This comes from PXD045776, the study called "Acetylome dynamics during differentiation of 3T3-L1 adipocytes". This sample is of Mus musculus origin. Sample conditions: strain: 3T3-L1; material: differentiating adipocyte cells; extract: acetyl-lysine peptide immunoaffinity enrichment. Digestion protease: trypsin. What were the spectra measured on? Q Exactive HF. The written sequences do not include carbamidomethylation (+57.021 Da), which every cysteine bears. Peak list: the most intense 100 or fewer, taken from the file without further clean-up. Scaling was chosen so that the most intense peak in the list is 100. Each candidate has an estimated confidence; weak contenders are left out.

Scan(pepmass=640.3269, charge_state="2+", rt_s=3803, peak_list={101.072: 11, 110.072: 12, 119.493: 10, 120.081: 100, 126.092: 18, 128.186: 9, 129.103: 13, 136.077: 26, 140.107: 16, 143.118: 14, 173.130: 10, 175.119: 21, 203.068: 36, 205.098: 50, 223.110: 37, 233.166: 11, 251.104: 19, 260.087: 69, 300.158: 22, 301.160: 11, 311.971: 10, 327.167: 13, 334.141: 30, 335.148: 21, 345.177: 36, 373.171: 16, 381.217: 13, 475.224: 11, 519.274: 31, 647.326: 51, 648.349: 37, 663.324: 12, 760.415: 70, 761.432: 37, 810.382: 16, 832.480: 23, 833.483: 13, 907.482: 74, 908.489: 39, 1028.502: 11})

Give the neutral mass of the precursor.
It comes to 1278.639 Da, via (m/z − 1.00728) × 2.

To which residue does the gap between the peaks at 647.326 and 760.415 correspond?
Difference 113.089, in line with leucine or isoleucine (L/I) (residue mass 113.084).

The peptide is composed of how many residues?
It has 10 residues.

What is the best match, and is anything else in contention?
SDGLFLQK(prop)CR
Confidence: 0.90
Close rivals: none close

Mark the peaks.
y1 175.119; y3 519.274; y4 647.326; y5 760.415; y6 907.482; b2 203.068; b3 260.087; b4 373.171; a4 345.177; immonium Q 101.072; immonium F 120.081; y6 13C 908.489